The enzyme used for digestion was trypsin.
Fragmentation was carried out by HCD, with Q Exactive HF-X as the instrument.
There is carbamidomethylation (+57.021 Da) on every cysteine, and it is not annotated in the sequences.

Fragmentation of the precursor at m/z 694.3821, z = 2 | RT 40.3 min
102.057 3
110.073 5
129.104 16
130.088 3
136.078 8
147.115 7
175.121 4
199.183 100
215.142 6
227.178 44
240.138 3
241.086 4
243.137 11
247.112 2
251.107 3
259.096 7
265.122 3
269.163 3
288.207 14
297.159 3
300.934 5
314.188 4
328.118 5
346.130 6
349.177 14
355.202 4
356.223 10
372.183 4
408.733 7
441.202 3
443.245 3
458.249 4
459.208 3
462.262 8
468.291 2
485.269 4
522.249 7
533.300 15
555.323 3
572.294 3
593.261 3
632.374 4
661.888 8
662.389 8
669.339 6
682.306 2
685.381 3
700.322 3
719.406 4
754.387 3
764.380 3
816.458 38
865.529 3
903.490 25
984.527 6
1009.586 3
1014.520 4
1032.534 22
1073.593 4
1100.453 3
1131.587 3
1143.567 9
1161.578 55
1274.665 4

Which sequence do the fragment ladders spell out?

The 2+ precursor at m/z 694.3821 corresponds to a neutral mass of 1386.750 Da.

y ions in order from the C-terminus, measured from water plus a proton (19.018):
y1 147.115: +128.097 = K
y3 349.177: +202.062 = maybe A + M, or D + S; order not shown
y4 462.262: +113.085 = L/I
y5 533.300: +71.038 = A
y6 632.374: +99.074 = V
y7 719.406: +87.032 = S
y8 816.458: +97.052 = P
y9 903.490: +87.032 = S
y10 1032.534: +129.044 = E
y11 1161.578: +129.044 = E
y12 1274.665: +113.087 = L/I
Mass difference, last y ion to MH+: 113.09 = L/I

b ladder, read from the N-terminal end, beginning with a proton (1.007):
b2 227.178: +226.171 = a mass that would fit L/I + L/I
b3 356.223: +129.045 = E
b4 485.269: +129.046 = E

Together the steps give LLEESPSVAL{202.062}K, with each open stretch written as its mass. Leu and Ile weigh the same, so both are written L.

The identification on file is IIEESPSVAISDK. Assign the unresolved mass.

- SD: calculated 202.059, observed 202.062
Calculated mass 1386.724 Da; observed 1386.750 Da.

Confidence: 0.99
Annotated peaks: [(199.18, "a2"), (1161.58, "y11"), (227.18, "b2"), (816.46, "y8"), (903.49, "y9"), (1032.53, "y10"), (129.10, "y1-18"), (533.30, "y5"), (349.18, "y3"), (243.14, "int. IE"), (356.22, "b3"), (1143.57, "y11-18"), (462.26, "y4"), (259.10, "int. EE"), (147.12, "y1"), (408.73, "y8^2"), (346.13, "int. EES"), (215.14, "int. IE-28"), (328.12, "int. EES-18"), (1014.52, "y10-18"), (372.18, "int. IEE"), (241.09, "int. EE-18"), (485.27, "b4"), (355.20, "int. PSVA"), (1274.67, "y12"), (719.41, "y7"), (632.37, "y6"), (555.32, "int. PSVAIS"), (130.09, "y1-17"), (443.25, "y9-18^2"), (102.06, "imm. E"), (685.38, "p-18^2"), (468.29, "int. PSVAI")]